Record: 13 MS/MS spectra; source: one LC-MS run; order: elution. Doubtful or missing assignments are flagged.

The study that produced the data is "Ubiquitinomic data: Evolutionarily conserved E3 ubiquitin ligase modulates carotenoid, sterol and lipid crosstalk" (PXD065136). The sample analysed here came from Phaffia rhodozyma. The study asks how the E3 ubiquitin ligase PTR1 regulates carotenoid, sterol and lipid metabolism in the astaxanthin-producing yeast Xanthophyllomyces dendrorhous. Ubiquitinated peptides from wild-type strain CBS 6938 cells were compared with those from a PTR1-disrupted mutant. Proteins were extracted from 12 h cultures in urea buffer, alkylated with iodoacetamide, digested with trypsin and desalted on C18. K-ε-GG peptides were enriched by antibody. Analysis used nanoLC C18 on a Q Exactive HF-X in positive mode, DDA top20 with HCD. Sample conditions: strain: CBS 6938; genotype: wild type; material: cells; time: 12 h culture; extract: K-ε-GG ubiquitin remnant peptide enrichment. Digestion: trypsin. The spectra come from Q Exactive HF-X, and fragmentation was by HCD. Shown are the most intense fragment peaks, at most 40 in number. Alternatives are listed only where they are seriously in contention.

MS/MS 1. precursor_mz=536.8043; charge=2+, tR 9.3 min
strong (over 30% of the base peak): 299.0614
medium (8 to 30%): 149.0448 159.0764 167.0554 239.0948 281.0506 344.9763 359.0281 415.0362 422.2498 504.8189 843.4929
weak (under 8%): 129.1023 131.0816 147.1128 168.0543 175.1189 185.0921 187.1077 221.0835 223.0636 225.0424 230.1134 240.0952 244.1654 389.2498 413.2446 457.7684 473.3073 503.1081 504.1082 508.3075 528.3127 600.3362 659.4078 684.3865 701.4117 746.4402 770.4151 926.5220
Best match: SAAPSSVTKPK (0.99)
Mods: none
Calculated mass: 1071.5924 Da
Precursor mass error: +1.5 ppm
Source protein: WD40 repeat-containing protein (A0A0F7SQ34)
Protein positions: 78-88
Labelled peaks: y8^2 at 422.2498; b2 at 159.0764; y8 at 843.4929; y9^2 at 457.7684; y7 at 746.4402; y1-18 at 129.1023; y2 at 244.1654; y1 at 147.1128; b3 at 230.1134; a2 at 131.0816; y6 at 659.4078; y8-18^2 at 413.2446; internal PSSVTK at 600.3362; y4 at 473.3073

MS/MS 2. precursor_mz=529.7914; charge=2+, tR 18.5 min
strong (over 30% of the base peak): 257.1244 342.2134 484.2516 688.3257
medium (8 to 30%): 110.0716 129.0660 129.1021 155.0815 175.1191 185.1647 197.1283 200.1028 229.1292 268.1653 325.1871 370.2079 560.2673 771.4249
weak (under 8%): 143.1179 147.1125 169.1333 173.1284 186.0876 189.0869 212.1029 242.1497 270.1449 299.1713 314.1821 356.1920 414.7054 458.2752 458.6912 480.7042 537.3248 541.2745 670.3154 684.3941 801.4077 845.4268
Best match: TSVSFHRPK (0.90)
Mods: none
Calculated mass: 1057.5669 Da
Precursor mass error: +1.3 ppm
Source protein: 60s ribosomal protein l25 (A0A0F7SFU4)
Protein positions: 41-49
Labelled peaks: imm. H at 110.0716; y1-18 at 129.1021; y6 at 771.4249; b2 at 189.0869; y1 at 147.1125; b3-18 at 270.1449; y4 at 537.3248; y5 at 684.3941

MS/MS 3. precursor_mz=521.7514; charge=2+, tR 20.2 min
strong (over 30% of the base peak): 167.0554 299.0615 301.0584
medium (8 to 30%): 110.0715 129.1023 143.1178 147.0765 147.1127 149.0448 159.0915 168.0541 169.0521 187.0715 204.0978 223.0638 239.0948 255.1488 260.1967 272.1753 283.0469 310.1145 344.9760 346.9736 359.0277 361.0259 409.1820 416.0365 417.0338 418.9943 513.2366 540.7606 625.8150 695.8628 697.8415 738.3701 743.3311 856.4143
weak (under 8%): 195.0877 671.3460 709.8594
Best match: WLEENSHK (0.90)
Mods: none
Calculated mass: 1041.4880 Da
Precursor mass error: +0.3 ppm
Source protein: 3-hydroxyanthranilate 3,4-dioxygenase (BNA1, A0A0F7SSL1)
Protein positions: 38-45
Labelled peaks: imm. W at 159.0915; y6 at 743.3311; a2 at 272.1753; y1-18 at 129.1023; y1 at 147.1127; parent-17^2 at 513.2366; y7 at 856.4143; imm. H at 110.0715

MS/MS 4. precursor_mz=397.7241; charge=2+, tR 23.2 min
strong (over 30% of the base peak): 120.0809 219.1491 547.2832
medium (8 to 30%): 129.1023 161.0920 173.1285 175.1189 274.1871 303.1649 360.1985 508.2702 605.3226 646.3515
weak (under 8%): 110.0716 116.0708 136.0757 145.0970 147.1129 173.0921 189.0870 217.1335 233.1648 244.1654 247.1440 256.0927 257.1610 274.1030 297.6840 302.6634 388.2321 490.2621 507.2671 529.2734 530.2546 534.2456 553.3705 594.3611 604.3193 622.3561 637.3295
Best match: TAYAQLK (0.60)
Labelled peaks: y5-17^2 at 303.1649; y5-17 at 605.3226; y1-18 at 129.1023; a2 at 145.0970; y5 at 622.3561; imm. Y at 136.0757; b2 at 173.0921; y1 at 147.1129

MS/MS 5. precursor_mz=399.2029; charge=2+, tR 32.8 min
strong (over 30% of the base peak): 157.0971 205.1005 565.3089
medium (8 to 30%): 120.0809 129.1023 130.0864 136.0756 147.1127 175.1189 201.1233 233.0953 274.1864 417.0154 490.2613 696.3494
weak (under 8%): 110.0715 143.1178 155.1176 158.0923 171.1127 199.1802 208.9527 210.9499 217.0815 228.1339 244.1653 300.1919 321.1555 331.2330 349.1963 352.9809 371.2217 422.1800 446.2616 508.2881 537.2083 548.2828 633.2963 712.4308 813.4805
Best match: TMGGLYR (0.95)
Mods: none
Calculated mass: 796.3902 Da
Precursor mass error: +1.4 ppm
Source protein: isoleucine--tRNA ligase (A0A0F7SEW6)
Protein positions: 101-107
Labelled peaks: y5 at 565.3089; a2 at 205.1005; imm. Y at 136.0756; y1 at 175.1189; y6 at 696.3494; b2 at 233.0953; y2-17 at 321.1555; y4 at 508.2881; internal GL at 171.1127; internal GL-28 at 143.1178; y5-17 at 548.2828; internal GGL at 228.1339; y1-17 at 158.0923

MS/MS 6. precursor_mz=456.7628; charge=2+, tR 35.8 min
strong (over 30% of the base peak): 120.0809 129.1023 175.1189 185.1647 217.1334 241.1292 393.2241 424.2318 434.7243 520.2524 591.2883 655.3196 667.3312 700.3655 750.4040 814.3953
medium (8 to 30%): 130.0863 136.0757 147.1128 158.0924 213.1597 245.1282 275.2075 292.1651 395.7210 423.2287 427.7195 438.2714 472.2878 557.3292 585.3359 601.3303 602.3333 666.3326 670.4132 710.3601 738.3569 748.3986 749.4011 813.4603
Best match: VIDFYKK (0.99)
Mods: none
Calculated mass: 911.5117 Da
Precursor mass error: -0.7 ppm
Source protein: Transketolase (A0A0F7SRS6)
Protein positions: 661-667
Labelled peaks: a2 at 185.1647; y1-18 at 129.1023; y5 at 700.3655; imm. F at 120.0809; y1 at 147.1128; b6-18 at 748.3986; y4 at 585.3359; imm. Y at 136.0757; y1-17 at 130.0863; b2 at 213.1597; y2 at 275.2075; y3 at 438.2714
Probable co-eluting peptide: TRFDAFR [z=2] - y1 at 175.1189; y3 at 393.2241; b4 at 520.2524; b5 at 591.2883; y5 at 655.3196; b6 at 738.3569

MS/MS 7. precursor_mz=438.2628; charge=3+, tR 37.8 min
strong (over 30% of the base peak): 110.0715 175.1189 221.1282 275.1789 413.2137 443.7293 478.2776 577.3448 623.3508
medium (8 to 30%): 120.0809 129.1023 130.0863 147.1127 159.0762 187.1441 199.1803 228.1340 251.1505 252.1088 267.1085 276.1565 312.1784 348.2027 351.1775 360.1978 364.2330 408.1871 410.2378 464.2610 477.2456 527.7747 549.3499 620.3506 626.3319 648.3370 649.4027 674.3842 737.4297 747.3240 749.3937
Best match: IIHNVIPIHEK (0.99)
Mods: none
Calculated mass: 1311.7663 Da
Precursor mass error: +0.2 ppm
Source protein: Allergen (A0A0F7SFI8)
Protein positions: 148-158
Labelled peaks: y5 at 623.3508; imm. H at 110.0715; b5 at 577.3448; y3 at 413.2137; b4 at 478.2776; internal HE at 267.1085; a2 at 199.1803; y1-18 at 129.1023; a5 at 549.3499; internal HN at 252.1088; y1 at 147.1127; internal HNV at 351.1775; b3 at 364.2330; y5^2 at 312.1784; internal IHNV at 464.2610; internal PIHE at 477.2456; internal PIH at 348.2027; y2 at 276.1565; y1-17 at 130.0863; internal IH at 251.1505

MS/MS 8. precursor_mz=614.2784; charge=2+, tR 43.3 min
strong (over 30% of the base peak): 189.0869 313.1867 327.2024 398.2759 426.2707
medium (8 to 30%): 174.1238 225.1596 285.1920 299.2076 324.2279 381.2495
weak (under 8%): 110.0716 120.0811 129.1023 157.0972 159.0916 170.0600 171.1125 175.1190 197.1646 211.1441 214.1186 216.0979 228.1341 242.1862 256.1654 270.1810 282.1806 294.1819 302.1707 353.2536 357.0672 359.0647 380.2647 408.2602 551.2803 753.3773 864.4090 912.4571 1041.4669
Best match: WC[Carbamidomethyl]QTTGAEFK (0.90)
Mods: carbamidomethylation on C2
Calculated mass: 1226.5390 Da
Precursor mass error: +2.6 ppm
Source protein: Ribosomal protein S35, mitochondrial (A0A0F7SF63)
Protein positions: 111-120
Labelled peaks: y1-18 at 129.1023; imm. W at 159.0916; y7 at 753.3773; y9 at 1041.4669; y2 at 294.1819; y8-17 at 864.4090; imm. F at 120.0811; y5 at 551.2803

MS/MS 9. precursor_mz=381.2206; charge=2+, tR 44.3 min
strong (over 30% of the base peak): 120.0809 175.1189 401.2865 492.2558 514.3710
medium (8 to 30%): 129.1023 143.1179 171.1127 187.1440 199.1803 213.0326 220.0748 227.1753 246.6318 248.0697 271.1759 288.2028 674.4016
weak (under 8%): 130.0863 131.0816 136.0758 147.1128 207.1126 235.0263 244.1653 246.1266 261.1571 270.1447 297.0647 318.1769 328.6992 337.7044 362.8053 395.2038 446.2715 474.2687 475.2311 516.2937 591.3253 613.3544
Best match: GLVPGYR (0.95)
Mods: none
Calculated mass: 760.4232 Da
Precursor mass error: +4.6 ppm
Source protein: S-adenosylmethionine decarboxylase (A0A0F7SXR5)
Protein positions: 481-487
Labelled peaks: y4 at 492.2558; y1 at 175.1189; y4^2 at 246.6318; b2 at 171.1127; a2 at 143.1179; y3 at 395.2038; y4-17 at 475.2311; y5 at 591.3253; imm. Y at 136.0758

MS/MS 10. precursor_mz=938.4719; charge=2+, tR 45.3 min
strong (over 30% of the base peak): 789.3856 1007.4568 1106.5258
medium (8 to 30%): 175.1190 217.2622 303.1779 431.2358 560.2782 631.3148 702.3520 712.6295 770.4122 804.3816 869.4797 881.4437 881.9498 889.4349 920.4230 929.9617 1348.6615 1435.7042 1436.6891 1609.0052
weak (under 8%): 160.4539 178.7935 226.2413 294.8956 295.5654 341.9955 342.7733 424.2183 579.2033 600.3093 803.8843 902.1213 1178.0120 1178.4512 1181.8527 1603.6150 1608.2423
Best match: VGLGNSK[GG]VSMSAAEQQR (0.99)
Mods: a diglycine remnant of ubiquitin on K7
Calculated mass: 1874.9269 Da
Precursor mass error: +1.3 ppm
Source protein: Plasma membrane ATPase (A0A0F7SPR8)
Protein positions: 945-961
Labelled peaks: y9 at 1007.4568; y10 at 1106.5258; y7 at 789.3856; y3 at 431.2358; y1 at 175.1190; y5 at 631.3148; y6 at 702.3520; y8 at 920.4230; y12 at 1435.7042; y11 at 1348.6615; b8 at 869.4797; y4 at 560.2782; b7 at 770.4122; parent-17^2 at 929.9617; y14^2 13C at 804.3816; y2 at 303.1779; b5-17 at 424.2183; y14^2 at 803.8843

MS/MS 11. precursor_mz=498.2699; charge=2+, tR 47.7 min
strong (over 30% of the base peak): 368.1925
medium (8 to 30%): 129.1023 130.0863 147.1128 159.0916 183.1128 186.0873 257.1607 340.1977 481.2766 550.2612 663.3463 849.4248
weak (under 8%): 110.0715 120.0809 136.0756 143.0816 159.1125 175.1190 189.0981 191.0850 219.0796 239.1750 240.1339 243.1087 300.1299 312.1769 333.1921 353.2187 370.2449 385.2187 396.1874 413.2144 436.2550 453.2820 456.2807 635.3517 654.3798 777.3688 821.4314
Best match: TRYELWK (0.90)
Mods: none
Calculated mass: 994.5236 Da
Precursor mass error: +1.6 ppm
Source protein: Cytoplasm protein (A0A0F7SK04)
Protein positions: 120-126
Labelled peaks: imm. W at 159.0916; b5 at 663.3463; y1-18 at 129.1023; b4 at 550.2612; y1 at 147.1128; y1-17 at 130.0863; b6 at 849.4248; a6 at 821.4314; imm. Y at 136.0756; y2 at 333.1921; a5 at 635.3517

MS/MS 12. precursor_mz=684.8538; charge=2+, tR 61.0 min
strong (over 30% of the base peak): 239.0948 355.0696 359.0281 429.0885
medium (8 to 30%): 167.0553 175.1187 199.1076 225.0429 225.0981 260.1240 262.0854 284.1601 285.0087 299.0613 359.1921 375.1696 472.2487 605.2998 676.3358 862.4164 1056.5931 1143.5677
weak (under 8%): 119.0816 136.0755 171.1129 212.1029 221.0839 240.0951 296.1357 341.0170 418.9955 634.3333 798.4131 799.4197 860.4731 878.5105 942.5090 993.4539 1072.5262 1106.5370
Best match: TPGGNPLM[Oxidation]IPAER (0.90)
Mods: oxidation on M8
Calculated mass: 1367.6867 Da
Precursor mass error: +4.6 ppm
Source protein: F1-ATP synthase assembly protein (A0A0F7SQV3)
Protein positions: 121-133
Labelled peaks: parent-17^2 at 676.3358; b2 at 199.1076; y1 at 175.1187; y4 at 472.2487; a2 at 171.1129; y8 at 942.5090; y12^2 at 634.3333; y8-64 at 878.5105
Probable co-eluting peptide: TC[Carbamidomethyl]LMWAGANSTR [z=2] - b2 at 262.0854; b3 at 375.1696; y6 at 605.2998; y8 at 862.4164; y9 at 993.4539; y10 at 1106.5370

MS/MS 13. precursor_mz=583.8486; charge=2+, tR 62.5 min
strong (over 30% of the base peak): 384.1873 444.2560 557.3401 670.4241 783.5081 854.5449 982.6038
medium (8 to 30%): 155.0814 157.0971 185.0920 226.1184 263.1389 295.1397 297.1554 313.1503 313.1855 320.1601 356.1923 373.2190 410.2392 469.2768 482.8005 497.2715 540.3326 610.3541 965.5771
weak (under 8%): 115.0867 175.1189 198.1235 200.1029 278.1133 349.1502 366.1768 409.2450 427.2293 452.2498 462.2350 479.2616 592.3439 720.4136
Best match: SPQALILAPTR (0.99)
Mods: none
Calculated mass: 1165.6819 Da
Precursor mass error: +0.6 ppm
Source protein: ATP-dependent RNA helicase eIF4A (A0A0F7SUW9)
Protein positions: 90-100
Labelled peaks: y6 at 670.4241; y5 at 557.3401; y7 at 783.5081; y8 at 854.5449; y4 at 444.2560; b4 at 384.1873; y9 at 982.6038; a2 at 157.0971; b5 at 497.2715; y3 at 373.2190; internal PQ at 226.1184; b2 at 185.0920; y3-17 at 356.1923; internal PQA at 297.1554; b3 at 313.1503; a5 at 469.2768; b3-18 at 295.1397; y10^2 at 540.3326; y9-18^2 at 482.8005; b6 at 610.3541; y9-17 at 965.5771; internal QAL at 313.1855; internal PQAL at 410.2392; y1 at 175.1189; b5-18 at 479.2616; b4-18 at 366.1768; internal QA at 200.1029; y4-17 at 427.2293; b6-18 at 592.3439; internal PQ-28 at 198.1235